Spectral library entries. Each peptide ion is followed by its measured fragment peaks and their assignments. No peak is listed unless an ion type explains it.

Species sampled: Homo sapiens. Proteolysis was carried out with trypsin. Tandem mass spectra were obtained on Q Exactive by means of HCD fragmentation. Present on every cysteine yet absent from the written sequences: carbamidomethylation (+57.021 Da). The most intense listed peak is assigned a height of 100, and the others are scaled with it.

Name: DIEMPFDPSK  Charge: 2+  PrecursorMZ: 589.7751
#1 102.055|3 (Imm-E)
#2 104.054|3 (Imm-M)
#3 120.081|6 (Imm-F)
#4 129.103|5 (y1-H2O)
#5 130.087|3 (y1-NH3)
#6 147.113|7 (y1)
#7 157.098|1 (internal-PS-CO)
#8 185.092|6 (internal-PS)
#9 201.124|100 (a2)
#10 216.134|1 (y2-H2O)
#11 217.134|3 (internal-PF-CO)
#12 229.119|34 (b2)
#13 233.096|4 (internal-EM-CO)
#14 234.146|6 (y2)
#15 245.128|1 (internal-PF)
#16 261.090|1 (internal-EM)
#17 313.187|4 (y3-H2O)
#18 330.166|1 (a3)
#19 331.198|59 (y3)
#20 345.678|8 (y6^2)
#21 358.162|14 (b3)
#22 360.155|20 (internal-PFD)
#23 446.227|7 (y4)
#24 491.198|5 (internal-MPFD)
#25 593.295|3 (y5)
#26 690.348|37 (y6)
#27 821.390|8 (y7)
#28 932.417|3 (y8-H2O)
#29 950.431|6 (y8)
Confidence in the match: 99%

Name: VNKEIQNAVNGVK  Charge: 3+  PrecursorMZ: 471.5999
#1 101.072|15 (Imm-Q)
#2 102.056|7 (Imm-E)
#3 129.103|100 (y1-H2O)
#4 130.087|18 (y1-NH3)
#5 147.113|30 (y1)
#6 172.072|8 (internal-NG)
#7 186.088|7 (internal-NA)
#8 214.119|11 (b2)
#9 228.171|7 (y2-H2O)
#10 242.151|12 (internal-IQ)
#11 243.147|16 (internal-NK)
#12 271.141|15 (internal-VNG)
#13 303.204|15 (y3)
#14 325.187|8 (b3-NH3)
#15 342.215|5 (b3)
#16 354.178|8 (internal-NKE-H2O)
#17 372.190|12 (internal-NKE)
#18 400.221|11 (y4-NH3)
#19 417.247|35 (y4)
#20 453.247|12 (b4-H2O)
#21 454.236|5 (b4-NH3)
#22 499.287|6 (y5-NH3)
#23 516.316|40 (y5)
#24 584.342|8 (b5)
#25 587.355|23 (y6)
#26 600.344|11 (y11^2)
#27 648.849|8 (y12-NH3^2)
#28 657.365|14 (y12^2)
#29 684.369|10 (y7-NH3)
#30 701.396|36 (y7)
#31 812.431|11 (y8-NH3)
#32 829.456|10 (y8)
#33 925.521|6 (y9-NH3)
#34 942.539|15 (y9)
#35 1054.562|7 (y10-NH3)
#36 1071.580|12 (y10)
Confidence in the match: 99%

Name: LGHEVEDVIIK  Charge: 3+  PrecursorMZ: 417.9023
#1 102.056|47 (Imm-E)
#2 110.072|90 (Imm-H)
#3 129.103|72 (y1-H2O)
#4 130.087|62 (y1-NH3)
#5 147.113|100 (y1)
#6 167.093|12 (internal-GH-CO)
#7 195.088|53 (internal-GH)
#8 260.197|72 (y2)
#9 308.172|19 (b3)
#10 373.282|13 (y3)
#11 437.218|22 (b4)
#12 536.286|13 (b5)
#13 587.376|22 (y5)
#14 780.359|13 (b7)
Confidence in the match: 99%